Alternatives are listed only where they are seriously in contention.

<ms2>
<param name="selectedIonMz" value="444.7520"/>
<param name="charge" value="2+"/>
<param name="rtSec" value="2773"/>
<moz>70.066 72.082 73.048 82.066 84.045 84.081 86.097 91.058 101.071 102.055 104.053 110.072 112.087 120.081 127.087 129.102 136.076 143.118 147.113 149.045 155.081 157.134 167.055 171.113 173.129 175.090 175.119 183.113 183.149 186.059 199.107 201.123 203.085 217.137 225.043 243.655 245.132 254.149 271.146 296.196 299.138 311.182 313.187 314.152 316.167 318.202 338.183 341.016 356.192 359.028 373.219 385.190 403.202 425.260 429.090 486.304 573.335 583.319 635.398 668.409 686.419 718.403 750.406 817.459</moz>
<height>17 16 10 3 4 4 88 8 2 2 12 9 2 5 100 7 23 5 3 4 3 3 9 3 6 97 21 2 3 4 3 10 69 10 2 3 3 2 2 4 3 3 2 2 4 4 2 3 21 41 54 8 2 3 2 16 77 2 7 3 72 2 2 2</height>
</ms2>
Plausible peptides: {"AMLSIPTR": "99%"}
Modified residues: none | Calculated monoisotopic mass: 887.4899 Da | Mass error: -0.5 ppm | Explained intensity: 66% | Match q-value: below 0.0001 | Protein match: STAS/SEC14 domain-containing protein (MXAN_6351, Q1CYP8) | Position in protein: 100-107 | Neutral mass: 887.489 Da
Peak labels:
- immonium P, 70.066
- immonium L/I, 86.097
- immonium M, 104.053
- immonium R-NH3, 112.087
- int PT-CO, 171.113
- int LS-CO, 173.129
- a2, 175.090
- y1, 175.119
- int LS-H2O, 183.113
- int PT, 199.107
- int LS, 201.123
- b2, 203.085
- int ML-CO, 217.137
- y4^2, 243.655
- int ML, 245.132
- b3, 316.167
- y3-NH3, 356.192
- y3, 373.219
- b4-H2O, 385.190
- b4, 403.202
- y4, 486.304
- y5, 573.335
- y6-H2O, 668.409
- y6, 686.419
- y7, 817.459

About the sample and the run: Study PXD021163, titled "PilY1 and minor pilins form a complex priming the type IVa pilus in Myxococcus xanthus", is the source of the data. Sample organism: Myxococcus xanthus DK 1622. Sample details: strain: DK1622 derivative. The digestion used trypsin. What were the spectra measured on? Q Exactive.